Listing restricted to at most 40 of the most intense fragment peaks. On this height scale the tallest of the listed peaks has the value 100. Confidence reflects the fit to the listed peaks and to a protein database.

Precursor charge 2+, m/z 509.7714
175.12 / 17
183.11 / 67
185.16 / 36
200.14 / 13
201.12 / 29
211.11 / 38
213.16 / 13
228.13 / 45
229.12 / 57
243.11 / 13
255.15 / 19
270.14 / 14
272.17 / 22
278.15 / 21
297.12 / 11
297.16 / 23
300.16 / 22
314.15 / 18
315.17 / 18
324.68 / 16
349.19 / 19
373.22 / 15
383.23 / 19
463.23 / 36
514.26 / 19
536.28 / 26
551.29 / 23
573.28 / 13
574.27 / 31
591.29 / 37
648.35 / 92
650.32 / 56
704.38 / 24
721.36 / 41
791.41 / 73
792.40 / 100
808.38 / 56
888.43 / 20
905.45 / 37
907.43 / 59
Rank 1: LNSLQNAMK (prob. 0.99)
Modifications: none; Intensity explained: 35%; Cleavages seen: 7 of 8; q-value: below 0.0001; Protein's organism: Ruegeria pomeroyi
Marked peaks:
* 791.41 = y7
* 228.13 = b2
* 211.11 = b2-NH3
* 905.45 = y8
* 591.29 = y5
* 463.23 = y4
* 574.27 = y5-NH3
* 704.38 = y6
* 297.16 = b3-H2O
* 278.15 = y2
* 888.43 = y8-NH3
* 349.19 = y3
* 315.17 = b3
* 314.15 = int(QNA)
* 200.14 = a2

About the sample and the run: Species listed for the study: Alteromonas macleodii and Ruegeria pomeroyi DSS-3. Digestion: trypsin. The instrument in this experiment was Orbitrap Fusion.